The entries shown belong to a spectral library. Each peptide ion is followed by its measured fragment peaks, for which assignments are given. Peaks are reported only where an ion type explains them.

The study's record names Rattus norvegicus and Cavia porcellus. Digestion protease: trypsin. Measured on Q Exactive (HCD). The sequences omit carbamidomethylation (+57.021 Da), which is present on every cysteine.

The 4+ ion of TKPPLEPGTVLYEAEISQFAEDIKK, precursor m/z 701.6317
212.1398 180 b2-H2O
230.1510 250 b2
238.1205 222 internal PGT-H2O
240.1341 130 internal GTV-H2O
256.1302 315 internal PGT
258.1454 97 internal GTV
275.2091 275 y2
308.1983 297 internal PPL
309.1957 114 b3-H2O
316.1149 144 internal AED
327.2044 153 b3
340.1885 195 internal PLE
363.1672 128 internal SQF
364.1490 164 internal YEA
388.2920 203 y3
406.2001 218 internal LYE
437.2416 999 internal PPLE
463.1855 211 internal FAED
481.2580 114 y8-NH3^2
493.1911 125 internal YEAE
503.3196 236 y4
632.3639 245 y5
649.3561 304 b6-NH3
666.3778 199 b6
703.3970 530 y6
850.4711 634 y7
903.4878 237 b9-H2O
921.5031 194 b9
961.5006 345 y8-NH3
978.5295 275 y8
1020.5782 234 b10
1065.5548 966 y9
1178.6333 291 y10
1179.6284 334 y10 13C
1307.6688 172 y11
1378.7177 227 y12
1507.7737 150 y13
Assignment confidence: 99%

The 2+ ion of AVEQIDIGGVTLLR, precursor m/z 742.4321
112.0876 117 R-NH3 immonium
143.1184 659 a2
158.0929 234 y1-NH3
171.1134 584 b2
175.1196 999 y1
271.1773 100 y2-NH3
288.2034 104 y2
300.1554 150 b3
502.3336 96 y4
658.4254 121 y6
715.4495 511 y7
828.5339 312 y8
943.5625 337 y9
1056.6486 122 y10
Assignment confidence: 99%

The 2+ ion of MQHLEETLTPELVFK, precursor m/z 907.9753
129.1029 824 y1-H2O
130.0869 294 y1-NH3
147.1134 433 y1
260.1077 87 b2
276.1712 87 y2-H2O
294.1830 621 y2
328.1523 112 internal TPE
340.1880 744 internal PEL
379.1574 310 b3-H2O
393.2520 220 y3
397.1668 999 b3
439.2585 273 internal PELV
441.2358 120 internal LTPE
482.2561 114 a4
506.3366 162 y4
509.2368 111 internal HLEE
510.2533 311 b4
639.2930 197 b5
732.4343 489 y6
768.3367 149 b6
851.3680 194 b7-H2O
869.3820 133 b7
964.4608 132 b8-H2O
1065.5079 205 b9-H2O
1083.5186 166 b9
1305.6985 101 y11
Assignment confidence: 99%